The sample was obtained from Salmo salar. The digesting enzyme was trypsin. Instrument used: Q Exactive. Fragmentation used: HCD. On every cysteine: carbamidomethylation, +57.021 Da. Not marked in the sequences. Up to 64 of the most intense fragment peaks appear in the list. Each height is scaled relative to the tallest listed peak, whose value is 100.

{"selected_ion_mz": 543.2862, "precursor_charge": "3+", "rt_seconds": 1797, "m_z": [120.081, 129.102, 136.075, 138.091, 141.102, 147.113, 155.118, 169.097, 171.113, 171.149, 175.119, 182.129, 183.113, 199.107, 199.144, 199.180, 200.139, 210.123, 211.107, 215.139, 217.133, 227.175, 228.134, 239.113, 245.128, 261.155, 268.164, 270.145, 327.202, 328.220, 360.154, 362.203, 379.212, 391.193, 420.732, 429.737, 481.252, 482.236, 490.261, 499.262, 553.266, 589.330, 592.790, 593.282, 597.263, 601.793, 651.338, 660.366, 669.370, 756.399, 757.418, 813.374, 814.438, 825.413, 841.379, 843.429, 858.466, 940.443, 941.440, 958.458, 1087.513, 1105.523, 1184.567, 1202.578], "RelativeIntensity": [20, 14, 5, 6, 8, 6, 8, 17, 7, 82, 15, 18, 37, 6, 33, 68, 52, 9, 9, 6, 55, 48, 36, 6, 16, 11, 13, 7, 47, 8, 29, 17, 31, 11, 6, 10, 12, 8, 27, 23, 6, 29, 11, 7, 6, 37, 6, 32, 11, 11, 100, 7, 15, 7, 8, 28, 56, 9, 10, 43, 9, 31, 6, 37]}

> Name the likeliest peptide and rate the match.
VVQVPFDSSGLHTNK
P(correct): 99%

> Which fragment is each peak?
147.113 y1; 261.155 y2; 362.203 y3; 499.262 y4; 669.370 y6; 756.399 y7; 843.429 y8; 958.458 y9; 1105.523 y10; 553.266 y10++; 1202.578 y11; 601.793 y11++; 199.144 b2; 327.202 b3; 129.102 y1-H2O; 481.252 y4-H2O; 482.236 y4-NH3; 825.413 y8-H2O; 940.443 y9-H2O; 1087.513 y10-H2O; 1184.567 y11-H2O; 592.790 y11-H2O++; 593.282 y11-NH3++; 171.149 a2; 360.154 internal PFD; 120.081 immonium F; 941.440 y9-H2O M+1
Probable second peptide in the scan: LITPAVVSER/2 at m/z 542.82, with 175.119 y1; 227.175 b2; 328.220 b3; 391.193 y3; 490.261 y4; 589.330 y5; 660.366 y6; 757.418 y7; 858.466 y8